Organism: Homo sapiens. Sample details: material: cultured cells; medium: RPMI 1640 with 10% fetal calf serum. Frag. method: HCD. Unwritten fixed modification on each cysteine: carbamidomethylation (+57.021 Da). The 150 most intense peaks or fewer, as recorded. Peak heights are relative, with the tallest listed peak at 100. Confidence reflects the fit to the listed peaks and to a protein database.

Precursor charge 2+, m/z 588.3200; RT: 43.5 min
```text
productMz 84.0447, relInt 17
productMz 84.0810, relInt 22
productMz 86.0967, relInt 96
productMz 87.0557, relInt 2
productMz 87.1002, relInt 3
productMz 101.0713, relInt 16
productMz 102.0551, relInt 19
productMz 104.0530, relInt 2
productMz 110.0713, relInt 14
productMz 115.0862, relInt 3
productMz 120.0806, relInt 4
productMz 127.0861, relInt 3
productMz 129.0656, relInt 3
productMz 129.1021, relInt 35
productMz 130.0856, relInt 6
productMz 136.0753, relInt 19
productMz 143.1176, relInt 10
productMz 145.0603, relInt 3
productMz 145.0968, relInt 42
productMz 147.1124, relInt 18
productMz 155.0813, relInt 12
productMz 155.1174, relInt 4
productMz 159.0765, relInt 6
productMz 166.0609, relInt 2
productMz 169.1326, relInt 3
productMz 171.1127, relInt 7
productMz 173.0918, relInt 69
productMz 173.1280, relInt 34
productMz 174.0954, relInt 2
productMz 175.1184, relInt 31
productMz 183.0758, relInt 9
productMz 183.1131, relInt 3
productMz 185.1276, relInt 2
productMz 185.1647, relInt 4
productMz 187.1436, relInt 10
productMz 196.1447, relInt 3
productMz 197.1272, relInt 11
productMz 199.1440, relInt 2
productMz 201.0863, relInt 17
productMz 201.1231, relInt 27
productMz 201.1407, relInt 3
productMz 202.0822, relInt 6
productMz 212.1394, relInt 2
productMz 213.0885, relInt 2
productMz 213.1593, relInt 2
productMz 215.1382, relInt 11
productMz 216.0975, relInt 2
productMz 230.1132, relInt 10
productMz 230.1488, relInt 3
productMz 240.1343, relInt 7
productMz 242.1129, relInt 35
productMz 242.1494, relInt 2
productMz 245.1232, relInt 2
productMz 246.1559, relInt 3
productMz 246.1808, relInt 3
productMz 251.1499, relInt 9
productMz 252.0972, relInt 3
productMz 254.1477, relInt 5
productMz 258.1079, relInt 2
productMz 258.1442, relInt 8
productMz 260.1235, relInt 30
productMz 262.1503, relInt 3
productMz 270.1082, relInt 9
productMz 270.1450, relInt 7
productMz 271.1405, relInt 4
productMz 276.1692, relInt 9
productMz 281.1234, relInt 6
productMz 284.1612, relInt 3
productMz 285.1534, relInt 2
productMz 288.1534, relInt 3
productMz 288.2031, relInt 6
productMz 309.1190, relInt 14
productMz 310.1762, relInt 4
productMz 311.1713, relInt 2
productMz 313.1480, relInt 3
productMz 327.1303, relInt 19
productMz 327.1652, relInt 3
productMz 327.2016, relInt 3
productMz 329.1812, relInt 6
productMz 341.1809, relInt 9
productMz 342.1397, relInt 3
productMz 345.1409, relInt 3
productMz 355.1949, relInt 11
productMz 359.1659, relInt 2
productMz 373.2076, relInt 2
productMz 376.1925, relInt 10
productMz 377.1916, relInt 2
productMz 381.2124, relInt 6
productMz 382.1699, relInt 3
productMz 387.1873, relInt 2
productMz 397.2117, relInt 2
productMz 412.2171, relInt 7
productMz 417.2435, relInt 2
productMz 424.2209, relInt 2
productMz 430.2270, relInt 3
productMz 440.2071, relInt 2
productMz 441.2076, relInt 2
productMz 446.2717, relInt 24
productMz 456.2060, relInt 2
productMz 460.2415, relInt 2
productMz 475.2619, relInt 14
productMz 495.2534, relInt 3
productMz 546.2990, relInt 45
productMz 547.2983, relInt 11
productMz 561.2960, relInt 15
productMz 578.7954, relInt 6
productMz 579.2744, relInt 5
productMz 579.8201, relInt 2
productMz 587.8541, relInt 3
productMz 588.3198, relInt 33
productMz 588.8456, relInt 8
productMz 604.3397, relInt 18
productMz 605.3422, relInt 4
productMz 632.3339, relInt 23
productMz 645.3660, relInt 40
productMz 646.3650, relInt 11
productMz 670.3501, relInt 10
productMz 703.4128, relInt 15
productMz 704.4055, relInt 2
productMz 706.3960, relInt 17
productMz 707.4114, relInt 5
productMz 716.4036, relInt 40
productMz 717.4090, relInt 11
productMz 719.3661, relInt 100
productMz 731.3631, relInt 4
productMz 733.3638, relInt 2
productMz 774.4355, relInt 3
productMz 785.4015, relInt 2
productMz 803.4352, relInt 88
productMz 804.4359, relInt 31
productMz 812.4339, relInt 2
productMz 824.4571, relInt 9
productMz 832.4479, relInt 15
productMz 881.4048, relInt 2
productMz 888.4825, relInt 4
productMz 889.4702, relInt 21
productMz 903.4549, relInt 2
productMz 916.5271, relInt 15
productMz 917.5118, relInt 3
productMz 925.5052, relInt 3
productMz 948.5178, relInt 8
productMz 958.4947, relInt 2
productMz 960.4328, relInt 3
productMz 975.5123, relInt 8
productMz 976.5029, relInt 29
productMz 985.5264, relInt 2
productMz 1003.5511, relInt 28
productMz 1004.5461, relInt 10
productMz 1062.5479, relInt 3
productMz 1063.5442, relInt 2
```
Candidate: TASLSAVAVNSR
How sure: 99%
Elemental formula: C48H86N16O18 | Theoretical neutral mass: 1174.6306 Da | Protein match: p21-activated protein kinase-interacting protein 1 (PAK1IP1, Q9NWT1) | Observed mass: 1174.625 Da | Order not shown by the fragments: T1-A2
Interpreted peaks: 86.0967 is immonium L/I, 87.0557 is immonium N, 87.1002 is immonium L/I+i, 143.1176 is internal AV-CO, 145.0968 is a(2), 155.0813 is b(2)-H2O, 159.0765 is internal AS, 171.1127 is internal AV, 173.0918 is b(2), 173.1280 is internal SL-CO, 174.0954 is b(2)+i, 175.1184 is y(1), 183.1131 is internal SL-H2O, 201.1231 is internal SL, 202.0822 is internal NS, 240.1343 is internal SAV-H2O, 242.1129 is b(3)-H2O, 242.1494 is internal AVA, 245.1232 is y(2)-NH3, 258.1442 is internal SAV, 260.1235 is b(3), 262.1503 is y(2), 270.1450 is internal SLS-H2O, 285.1534 is internal AVN, 288.1534 is internal SLS, 329.1812 is internal SAVA, 355.1949 is b(4)-H2O, 359.1659 is y(3)-NH3, 373.2076 is b(4), 376.1925 is y(3), 460.2415 is b(5), 475.2619 is y(4), 546.2990 is y(5), 547.2983 is y(5)+i, 588.3198 is prec(2+), 645.3660 is y(6), 646.3650 is y(6)+i, 716.4036 is y(7), 717.4090 is y(7)+i, 803.4352 is y(8), 804.4359 is y(8)+i, 916.5271 is y(9), 1003.5511 is y(10), 1004.5461 is y(10)+i